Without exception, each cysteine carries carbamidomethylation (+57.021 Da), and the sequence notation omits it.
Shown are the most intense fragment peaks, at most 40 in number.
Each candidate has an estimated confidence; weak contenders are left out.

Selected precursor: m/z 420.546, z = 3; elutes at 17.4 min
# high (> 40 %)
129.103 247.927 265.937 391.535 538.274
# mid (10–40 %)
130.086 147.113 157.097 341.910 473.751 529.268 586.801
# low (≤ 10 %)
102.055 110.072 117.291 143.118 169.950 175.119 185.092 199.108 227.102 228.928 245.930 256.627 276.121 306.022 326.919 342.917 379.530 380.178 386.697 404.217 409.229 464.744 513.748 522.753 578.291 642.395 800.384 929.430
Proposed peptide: SPEERKEGAEK (0.99)
Elemental formula: C51H86N16O21
Theoretical neutral mass: 1258.6153 Da
Matched intensity: 63%
Cleavages seen: 6 of 10
Taxon: Homo sapiens
Stretches of unproven order: R5-E7, G8-E10
Fragment assignments:
- 147.113: y1
- 404.217: y4
- 409.229: y7++
- 473.751: y8++
- 538.274: y9++
- 586.801: y10++
- 391.535: y10+++
- 185.092: b2
- 129.103: y1-H2O
- 130.086: y1-NH3
- 464.744: y8-H2O++
- 529.268: y9-H2O++
- 578.291: y10-NH3++
- 157.097: a2
- 102.055: imm(E)

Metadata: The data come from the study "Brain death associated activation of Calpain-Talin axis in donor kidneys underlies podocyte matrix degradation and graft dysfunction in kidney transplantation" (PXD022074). The biological material was derived from Homo sapiens. Conditions of this sample: run type: fraction series; material: kidney cortex biopsy, pooled; fraction: gel slice 09. For digestion, trypsin was used. The mass spectrometer used for acquisition was Q Exactive HF.